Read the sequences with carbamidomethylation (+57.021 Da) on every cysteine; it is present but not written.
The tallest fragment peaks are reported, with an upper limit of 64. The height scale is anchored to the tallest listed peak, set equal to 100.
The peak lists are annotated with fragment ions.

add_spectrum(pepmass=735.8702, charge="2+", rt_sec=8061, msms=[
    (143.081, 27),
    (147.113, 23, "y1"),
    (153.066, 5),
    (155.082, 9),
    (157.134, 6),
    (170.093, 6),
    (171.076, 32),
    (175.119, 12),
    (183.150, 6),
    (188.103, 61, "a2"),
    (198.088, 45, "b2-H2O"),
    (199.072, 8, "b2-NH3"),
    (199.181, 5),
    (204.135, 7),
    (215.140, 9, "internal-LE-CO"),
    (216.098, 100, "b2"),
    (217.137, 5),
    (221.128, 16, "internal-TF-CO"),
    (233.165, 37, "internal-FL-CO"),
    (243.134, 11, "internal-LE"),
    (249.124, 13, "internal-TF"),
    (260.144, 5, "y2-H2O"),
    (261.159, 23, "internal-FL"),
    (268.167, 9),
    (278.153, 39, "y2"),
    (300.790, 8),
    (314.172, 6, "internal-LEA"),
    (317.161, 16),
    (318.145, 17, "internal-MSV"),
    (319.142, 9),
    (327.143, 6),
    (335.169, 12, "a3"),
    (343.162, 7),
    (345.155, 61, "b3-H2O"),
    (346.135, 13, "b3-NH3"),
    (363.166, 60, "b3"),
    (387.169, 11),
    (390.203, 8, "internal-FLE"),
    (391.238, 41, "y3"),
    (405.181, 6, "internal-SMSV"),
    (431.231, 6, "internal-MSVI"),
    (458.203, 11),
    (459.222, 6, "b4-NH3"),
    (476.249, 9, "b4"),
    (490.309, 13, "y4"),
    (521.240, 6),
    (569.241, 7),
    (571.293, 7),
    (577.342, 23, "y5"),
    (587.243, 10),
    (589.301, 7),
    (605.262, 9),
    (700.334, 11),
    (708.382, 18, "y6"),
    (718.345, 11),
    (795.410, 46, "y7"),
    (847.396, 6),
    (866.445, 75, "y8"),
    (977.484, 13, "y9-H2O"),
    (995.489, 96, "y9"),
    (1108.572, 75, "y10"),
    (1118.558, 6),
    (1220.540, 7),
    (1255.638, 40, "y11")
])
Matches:
* NTFLEASMSVIMK (prob. 0.99)
Molecular formula: C64H107N15O20S2
Monoisotopic mass: 1469.7258 Da
Cleavages seen: 11 of 12
Protein match: All-trans-retinol 13,14-reductase (Retsat, A0ABK0LTG2)
Taxon: Rattus norvegicus

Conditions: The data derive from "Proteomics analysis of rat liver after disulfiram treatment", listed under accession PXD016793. Sample origin: Rattus norvegicus. Proteins were cut into peptides with trypsin. Fragmentation: HCD; instrument: Q Exactive.